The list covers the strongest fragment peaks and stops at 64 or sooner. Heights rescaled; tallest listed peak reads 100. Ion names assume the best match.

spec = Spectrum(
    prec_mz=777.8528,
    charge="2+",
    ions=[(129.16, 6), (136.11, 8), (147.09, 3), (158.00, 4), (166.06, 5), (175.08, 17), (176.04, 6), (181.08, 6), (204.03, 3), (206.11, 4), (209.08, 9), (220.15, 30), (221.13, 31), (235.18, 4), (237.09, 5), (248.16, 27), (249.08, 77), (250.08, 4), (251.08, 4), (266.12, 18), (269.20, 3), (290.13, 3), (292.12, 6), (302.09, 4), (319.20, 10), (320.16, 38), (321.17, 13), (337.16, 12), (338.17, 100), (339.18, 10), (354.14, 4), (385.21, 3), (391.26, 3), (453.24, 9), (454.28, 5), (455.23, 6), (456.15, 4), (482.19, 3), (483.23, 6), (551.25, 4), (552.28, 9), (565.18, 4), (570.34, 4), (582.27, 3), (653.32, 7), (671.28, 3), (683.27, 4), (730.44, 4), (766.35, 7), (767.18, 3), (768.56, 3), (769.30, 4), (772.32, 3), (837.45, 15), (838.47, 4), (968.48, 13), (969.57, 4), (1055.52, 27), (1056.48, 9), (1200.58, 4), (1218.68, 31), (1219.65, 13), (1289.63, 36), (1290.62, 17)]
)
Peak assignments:
y1: 175.08
y2: 338.17
y3: 453.24
y4: 582.27
y5: 653.32
y6: 766.35
y7: 837.45
y8: 968.48
y9: 1055.52
y10: 1218.68
y11: 1289.63
b2: 266.12
b3: 337.16
y4-NH3: 565.18
b2-H2O: 248.16
b2-NH3: 249.08
b3-H2O: 319.20
b4-H2O: 482.19
b4-NH3: 483.23
b5-NH3: 570.34
b7-NH3: 772.32
y2-H2O or b3-NH3: 320.16
Imm-Y: 136.11
y6 M+1: 767.18
y7 M+1: 838.47
y8 M+1: 969.57
y9 M+1: 1056.48
y10 M+1: 1219.65
y11 M+1: 1290.62
Interpretation: QHAYSMALAEDYR, 0.99
Modified residues: none
Molecular formula: C67H99N19O22S
Mass error: -1.4 ppm
Intensity explained: 70%
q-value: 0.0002
From protein: Synapsin-3 (Syn3, O70441)
Position in protein: 165-177
Order taken from the database: Q1-H2

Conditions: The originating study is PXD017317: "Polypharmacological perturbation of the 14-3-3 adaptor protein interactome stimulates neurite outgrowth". The origin of the sample is Rattus norvegicus. Enzymatic digestion was performed using trypsin. MS used: Orbitrap Fusion. Low-resolution MS/MS; allow 0.5 m/z on fragment masses.